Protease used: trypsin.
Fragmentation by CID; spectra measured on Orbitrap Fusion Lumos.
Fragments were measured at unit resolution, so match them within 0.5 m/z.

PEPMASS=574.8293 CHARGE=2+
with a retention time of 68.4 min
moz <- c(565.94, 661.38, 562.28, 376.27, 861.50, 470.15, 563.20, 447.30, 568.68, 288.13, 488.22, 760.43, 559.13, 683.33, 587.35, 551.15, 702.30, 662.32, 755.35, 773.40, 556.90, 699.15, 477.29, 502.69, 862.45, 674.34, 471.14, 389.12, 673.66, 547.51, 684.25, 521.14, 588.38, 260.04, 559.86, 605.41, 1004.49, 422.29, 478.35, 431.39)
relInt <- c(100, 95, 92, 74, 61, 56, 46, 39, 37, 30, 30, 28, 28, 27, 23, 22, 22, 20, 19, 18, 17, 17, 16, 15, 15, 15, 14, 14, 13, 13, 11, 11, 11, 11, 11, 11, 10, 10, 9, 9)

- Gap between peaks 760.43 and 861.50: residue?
  Observed 101.07, residue mass 101.05, matched to threonine (T).

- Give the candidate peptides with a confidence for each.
  TWTVVDAK[+229.1629] [almost certain, 99%]

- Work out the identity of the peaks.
  260.04 a2
288.13 b2
376.27 y1
389.12 b3
431.39 y6++
447.30 y2
470.15 b4-H2O
471.14 b4-H2O 13C
488.22 b4
562.28 y3
563.20 y3 13C
565.94 precursor-H2O++
587.35 b5
588.38 b5 13C
661.38 y4
662.32 y4 13C
674.34 a6
702.30 b6
755.35 b7-H2O
760.43 y5
773.40 b7
861.50 y6
862.45 y6 13C